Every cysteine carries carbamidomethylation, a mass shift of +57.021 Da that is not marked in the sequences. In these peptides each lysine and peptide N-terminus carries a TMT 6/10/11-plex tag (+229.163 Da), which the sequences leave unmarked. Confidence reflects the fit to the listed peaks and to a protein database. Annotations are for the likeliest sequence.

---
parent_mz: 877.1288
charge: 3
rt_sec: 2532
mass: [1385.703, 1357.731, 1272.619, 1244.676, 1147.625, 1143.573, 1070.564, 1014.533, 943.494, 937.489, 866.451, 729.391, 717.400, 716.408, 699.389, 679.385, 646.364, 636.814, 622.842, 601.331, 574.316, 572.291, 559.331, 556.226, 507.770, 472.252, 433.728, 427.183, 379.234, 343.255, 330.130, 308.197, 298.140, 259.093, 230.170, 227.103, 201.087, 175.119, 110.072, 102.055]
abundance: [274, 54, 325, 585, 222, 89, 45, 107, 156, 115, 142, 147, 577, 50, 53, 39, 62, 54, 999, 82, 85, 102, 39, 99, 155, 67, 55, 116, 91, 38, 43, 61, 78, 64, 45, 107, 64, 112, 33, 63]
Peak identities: y(1) at 175.119, y(5) at 601.331, y(7) at 729.391, y(8) at 866.451, y(8) 2+ at 433.728, y(9) at 937.489, y(11) at 1147.625, y(11) 2+ at 574.316, y(12) at 1244.676, y(12) 2+ at 622.842, y(13) 2+ at 679.385, b(1) at 343.255, b(3) at 559.331, b(4) at 646.364, b(5) at 717.400, b(7) at 943.494, b(8) at 1014.533, b(9) at 1143.573, b(10) at 1272.619, b(11) at 1385.703, b(5)-H2O at 699.389, int. EA at 201.087, int. PE at 227.103, int. EE at 259.093, int. APE at 298.140, int. LPP at 308.197, int. EAE at 330.130, int. PPIA at 379.234, int. PEAE at 427.183, int. PEAEE at 556.226, E immonium at 102.055, H immonium at 110.072, whole tag at 230.170
Ranking:
  ISESAPEAEELPPIAHGAPITDR - firm
Modified residues: only the fixed ones; Monoisotopic mass: 2628.3598 Da; Precursor error: +1.8 ppm; Share of listed intensity explained: 91%; Bond coverage: 15 of 22; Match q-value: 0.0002; Protein's organism: Rattus norvegicus; Observed mass: 2628.365 Da

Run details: Sample from Rattus norvegicus. Sample details: material: adenohypophysis; multiplexed conditions: negative control and GnRH (gonadorelin) treated. Enzymatic digestion was performed using trypsin. The fragmentation method was HCD, and the measurements were made on Q Exactive HF.